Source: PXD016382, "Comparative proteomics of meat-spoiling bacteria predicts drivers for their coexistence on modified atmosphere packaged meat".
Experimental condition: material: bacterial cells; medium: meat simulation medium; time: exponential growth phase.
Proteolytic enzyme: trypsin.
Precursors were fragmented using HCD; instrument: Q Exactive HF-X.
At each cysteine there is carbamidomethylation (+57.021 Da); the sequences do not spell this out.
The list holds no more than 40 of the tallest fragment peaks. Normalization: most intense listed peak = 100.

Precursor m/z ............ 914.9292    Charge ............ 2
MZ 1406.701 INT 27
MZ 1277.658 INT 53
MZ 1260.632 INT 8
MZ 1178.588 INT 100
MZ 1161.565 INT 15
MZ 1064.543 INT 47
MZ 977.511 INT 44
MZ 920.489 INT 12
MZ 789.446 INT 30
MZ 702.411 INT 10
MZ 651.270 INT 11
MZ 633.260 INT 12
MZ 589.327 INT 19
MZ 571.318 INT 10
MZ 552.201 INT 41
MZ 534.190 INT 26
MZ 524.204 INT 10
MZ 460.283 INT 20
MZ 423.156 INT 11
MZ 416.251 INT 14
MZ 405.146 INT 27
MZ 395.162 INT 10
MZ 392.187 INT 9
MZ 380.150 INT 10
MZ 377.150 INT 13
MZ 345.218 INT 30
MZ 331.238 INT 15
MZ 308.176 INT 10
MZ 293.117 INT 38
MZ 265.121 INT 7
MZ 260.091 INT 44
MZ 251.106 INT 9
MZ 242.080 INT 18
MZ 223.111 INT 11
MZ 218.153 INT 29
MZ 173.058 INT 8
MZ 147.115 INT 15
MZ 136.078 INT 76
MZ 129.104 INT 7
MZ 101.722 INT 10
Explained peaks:
- 129.104: y1-H2O
- 136.078: imm Y
- 147.115: y1
- 173.058: b2
- 218.153: y2
- 223.111: internal SY-CO
- 242.080: b3-H2O
- 251.106: internal SY
- 260.091: b3
- 265.121: internal YE-CO
- 293.117: internal YE
- 331.238: y3
- 380.150: internal SYE
- 392.187: internal YEV
- 395.162: a4
- 405.146: b4-H2O
- 423.156: b4
- 460.283: y4
- 524.204: a5
- 534.190: b5-H2O
- 552.201: b5
- 571.318: y5-H2O
- 589.327: y5
- 633.260: b6-H2O
- 651.270: b6
- 702.411: y6
- 789.446: y7
- 920.489: y8
- 977.511: y9
- 1064.543: y10
- 1161.565: y11-NH3
- 1178.588: y11
- 1260.632: y12-NH3
- 1277.658: y12
- 1406.701: y13
Peptide: DGSYEVNSGMSLEEIAK
Estimated confidence: 99%
PTMs: none | Formula: C76H121N19O31S | Theoretical neutral mass: 1827.8197 Da | Intensity explained: 92% | Bonds covered: 15 of 16 | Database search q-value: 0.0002